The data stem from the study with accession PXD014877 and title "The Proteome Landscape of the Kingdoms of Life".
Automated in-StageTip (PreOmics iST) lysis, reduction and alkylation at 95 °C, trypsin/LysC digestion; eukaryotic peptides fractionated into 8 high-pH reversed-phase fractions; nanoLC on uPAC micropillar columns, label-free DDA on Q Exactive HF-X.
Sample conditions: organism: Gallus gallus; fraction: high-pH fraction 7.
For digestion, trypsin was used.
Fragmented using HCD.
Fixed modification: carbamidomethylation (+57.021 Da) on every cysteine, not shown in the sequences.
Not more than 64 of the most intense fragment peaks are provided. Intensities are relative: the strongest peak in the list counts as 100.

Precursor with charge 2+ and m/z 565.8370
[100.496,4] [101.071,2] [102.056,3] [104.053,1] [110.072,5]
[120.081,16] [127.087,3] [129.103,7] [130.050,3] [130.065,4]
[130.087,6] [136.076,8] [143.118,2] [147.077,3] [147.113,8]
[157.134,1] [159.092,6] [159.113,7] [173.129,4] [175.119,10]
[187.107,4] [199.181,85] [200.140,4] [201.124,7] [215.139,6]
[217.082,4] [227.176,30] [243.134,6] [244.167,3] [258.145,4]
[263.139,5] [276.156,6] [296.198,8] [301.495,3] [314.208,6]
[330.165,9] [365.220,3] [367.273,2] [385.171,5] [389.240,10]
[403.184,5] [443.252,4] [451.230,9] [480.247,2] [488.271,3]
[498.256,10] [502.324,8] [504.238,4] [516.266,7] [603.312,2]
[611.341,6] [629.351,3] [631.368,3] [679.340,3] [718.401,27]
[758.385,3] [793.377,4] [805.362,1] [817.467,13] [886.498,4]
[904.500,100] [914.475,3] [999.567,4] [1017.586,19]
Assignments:
| m/z | ion |
|---|---|
| 147.113 | y1 |
| 276.156 | y2 |
| 389.240 | y3 |
| 502.324 | y4 |
| 631.368 | y5 |
| 718.401 | y6 |
| 817.467 | y7 |
| 904.500 | y8 |
| 1017.586 | y9 |
| 227.176 | b2 |
| 314.208 | b3 |
| 629.351 | b6 |
| 129.103 | y1-H2O |
| 130.087 | y1-NH3 |
| 258.145 | y2-H2O |
| 886.498 | y8-H2O |
| 999.567 | y9-H2O |
| 296.198 | b3-H2O |
| 611.341 | b6-H2O |
| 199.181 | a2 |
| 159.113 | int. SV-CO |
| 173.129 | int. LS-CO |
| 187.107 | int. SV |
| 201.124 | int. LS |
| 215.139 | int. EL-CO |
| 217.082 | int. SE |
| 243.134 | int. EL |
| 330.165 | int. SEL |
| 403.184 | int. SVSE |
| 443.252 | int. SELL |
| 102.056 | Imm-E |
Suggested sequence: ILSVSELLEK
Estimated probability: 75%
Not ruled out: ILSVSEILEK [25%]
Precursor neutral mass: 1129.659 Da